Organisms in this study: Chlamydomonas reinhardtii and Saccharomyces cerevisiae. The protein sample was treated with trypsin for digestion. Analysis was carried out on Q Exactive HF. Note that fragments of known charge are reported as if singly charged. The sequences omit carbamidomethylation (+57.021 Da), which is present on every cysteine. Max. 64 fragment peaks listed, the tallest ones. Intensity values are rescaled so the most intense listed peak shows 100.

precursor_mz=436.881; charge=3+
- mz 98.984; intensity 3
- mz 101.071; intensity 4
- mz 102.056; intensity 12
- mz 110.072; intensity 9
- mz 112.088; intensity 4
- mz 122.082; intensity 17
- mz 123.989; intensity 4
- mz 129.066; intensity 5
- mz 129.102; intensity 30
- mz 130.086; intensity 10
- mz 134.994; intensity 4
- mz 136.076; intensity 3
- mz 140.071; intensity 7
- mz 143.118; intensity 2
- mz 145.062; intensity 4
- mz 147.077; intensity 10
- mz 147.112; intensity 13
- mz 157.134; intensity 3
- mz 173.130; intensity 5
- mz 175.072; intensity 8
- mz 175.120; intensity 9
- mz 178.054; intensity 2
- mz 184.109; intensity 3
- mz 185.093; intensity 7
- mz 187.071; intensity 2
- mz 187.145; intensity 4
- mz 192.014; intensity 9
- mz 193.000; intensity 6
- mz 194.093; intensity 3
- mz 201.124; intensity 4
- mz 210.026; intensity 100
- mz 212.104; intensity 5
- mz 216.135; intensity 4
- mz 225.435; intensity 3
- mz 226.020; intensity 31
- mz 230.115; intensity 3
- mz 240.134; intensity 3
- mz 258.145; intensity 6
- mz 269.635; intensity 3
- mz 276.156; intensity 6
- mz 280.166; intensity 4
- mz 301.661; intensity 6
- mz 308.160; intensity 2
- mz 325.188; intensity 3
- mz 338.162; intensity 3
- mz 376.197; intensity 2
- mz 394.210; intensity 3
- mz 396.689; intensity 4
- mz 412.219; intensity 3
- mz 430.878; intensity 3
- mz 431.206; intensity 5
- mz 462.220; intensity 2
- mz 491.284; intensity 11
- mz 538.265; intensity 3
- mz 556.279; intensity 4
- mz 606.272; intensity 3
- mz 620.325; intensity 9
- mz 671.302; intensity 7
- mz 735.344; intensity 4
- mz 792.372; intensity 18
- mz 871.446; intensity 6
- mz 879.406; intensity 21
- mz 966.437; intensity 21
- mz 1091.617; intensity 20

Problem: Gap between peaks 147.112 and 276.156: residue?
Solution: The distance between the peaks is 129.044, which fits the residue mass of glutamate (E), 129.043.

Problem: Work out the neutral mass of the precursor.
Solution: 1307.621 Da, obtained as 3 × (m/z − 1.00728).

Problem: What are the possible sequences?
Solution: QTISSGDESKEK
Assignment confidence: very strong

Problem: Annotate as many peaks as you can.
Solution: a1 101.07, immonium E 102.06, y1-H2O 129.10, y1-NH3 130.09, y1 147.11, b2-H2O 212.10, b2 230.12, y2-H2O 258.15, y2 276.16, y5-H2O++ 301.66, b3-H2O 325.19, y7++ 396.69, b4-H2O 412.22, precursor-H2O+++ 430.88, precursor-NH3+++ 431.21, y4 491.28, b6-H2O 556.28, y5 620.33, b7-H2O 671.30, y6 735.34, y7 792.37, y8 879.41, y9 966.44